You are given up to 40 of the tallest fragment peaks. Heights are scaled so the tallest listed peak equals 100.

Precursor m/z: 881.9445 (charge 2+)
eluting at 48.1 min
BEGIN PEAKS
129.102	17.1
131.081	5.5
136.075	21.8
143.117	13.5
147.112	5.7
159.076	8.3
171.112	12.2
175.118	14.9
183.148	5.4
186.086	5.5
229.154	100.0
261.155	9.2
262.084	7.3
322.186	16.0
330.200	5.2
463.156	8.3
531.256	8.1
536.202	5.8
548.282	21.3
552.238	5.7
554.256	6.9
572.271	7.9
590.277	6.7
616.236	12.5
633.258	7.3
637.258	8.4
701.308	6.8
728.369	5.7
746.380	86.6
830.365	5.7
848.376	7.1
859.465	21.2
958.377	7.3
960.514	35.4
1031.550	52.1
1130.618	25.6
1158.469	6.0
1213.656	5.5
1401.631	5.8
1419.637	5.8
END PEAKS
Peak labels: y1 +R = 175.12 | y2 +F = 322.19 | y4 +PE = 548.28 | y6 +PT = 746.38 | y7 +L = 859.47 | y8 +T = 960.51 | y9 +A = 1031.55 | y10 +V = 1130.62 | b2 +AV = 171.11 | b6 = 633.26 | y4-NH3 = 531.26 | y6-H2O = 728.37 | y11-CH4SO = 1213.66 | b6-NH3 = 616.24 | a2 = 143.12 | int NM(ox) = 262.08 | int SNNM(ox) = 463.16 | int PTPEF = 572.27
ID: AVSNNM(ox)VATLPTPEFR
Chance of being right: 99%
Runners-up: none
Modified residues: oxidation on M6 | Chemical formula: C76H123N21O25S | Calculated mass: 1761.8720 Da | Error: +1.4 ppm | Bond coverage: 9 of 15 | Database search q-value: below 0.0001

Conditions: The sample analysed here came from Phaeodactylum tricornutum. The sample: material: cells. Cleavage enzyme: trypsin. Analysis was carried out on Q Exactive Plus.